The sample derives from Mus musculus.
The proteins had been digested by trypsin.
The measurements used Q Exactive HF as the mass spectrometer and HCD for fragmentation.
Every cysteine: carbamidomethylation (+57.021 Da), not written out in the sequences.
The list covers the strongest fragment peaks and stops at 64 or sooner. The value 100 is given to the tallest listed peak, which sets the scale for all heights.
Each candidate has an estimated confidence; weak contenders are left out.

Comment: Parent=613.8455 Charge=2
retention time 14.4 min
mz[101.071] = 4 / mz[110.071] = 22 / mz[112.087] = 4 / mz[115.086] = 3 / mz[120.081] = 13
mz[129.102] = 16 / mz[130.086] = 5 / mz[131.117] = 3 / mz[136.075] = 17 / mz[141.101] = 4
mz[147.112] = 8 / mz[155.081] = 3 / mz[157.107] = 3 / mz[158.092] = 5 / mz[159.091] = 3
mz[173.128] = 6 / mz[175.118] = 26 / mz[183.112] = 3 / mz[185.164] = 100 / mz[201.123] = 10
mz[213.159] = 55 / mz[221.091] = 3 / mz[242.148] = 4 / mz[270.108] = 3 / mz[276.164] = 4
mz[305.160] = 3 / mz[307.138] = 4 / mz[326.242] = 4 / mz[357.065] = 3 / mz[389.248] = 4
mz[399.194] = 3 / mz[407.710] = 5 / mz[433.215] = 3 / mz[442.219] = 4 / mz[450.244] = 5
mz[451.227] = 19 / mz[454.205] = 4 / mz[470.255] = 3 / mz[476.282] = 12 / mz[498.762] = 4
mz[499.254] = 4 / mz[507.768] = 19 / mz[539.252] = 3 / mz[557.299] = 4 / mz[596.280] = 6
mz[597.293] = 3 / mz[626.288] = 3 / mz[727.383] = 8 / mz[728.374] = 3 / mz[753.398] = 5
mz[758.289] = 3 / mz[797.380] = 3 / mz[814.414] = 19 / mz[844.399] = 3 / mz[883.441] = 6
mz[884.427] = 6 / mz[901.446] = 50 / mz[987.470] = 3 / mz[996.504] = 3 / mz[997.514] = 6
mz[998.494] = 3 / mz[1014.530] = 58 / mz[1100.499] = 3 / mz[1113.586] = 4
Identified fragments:
y1 +R: 175.118
y2 +T: 276.164
y3 +L: 389.248
y4 +S: 476.282
y6 +NH: 727.383
y7 +S: 814.414
y7^2: 407.710
y8 +S: 901.446
y8^2: 451.227
y9 +L: 1014.530
y9^2: 507.768
y10^2 +V: 557.299
b2 +LV: 213.159
b3 +L: 326.242
y1-H2O: 157.107
y1-NH3: 158.092
y7-NH3: 797.380
y7-NH3^2: 399.194
y8-H2O: 883.441
y8-NH3: 884.427
y8-H2O^2: 442.219
y9-H2O^2: 498.762
y9-NH3^2: 499.254
a2: 185.164
internal LS-CO: 173.128
internal LS-H2O: 183.112
internal LS: 201.123
immonium H: 110.071
immonium R-NH3: 112.087
Ranking:
  LVLSSNHSLTR [very high, 99%]
Mods: none
Elemental formula: C52H91N17O17
Calculated mass: 1225.6779 Da
Matched intensity: 74%
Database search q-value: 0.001
Protein's organism: Mus musculus
Residues the ladder does not order: N6-H7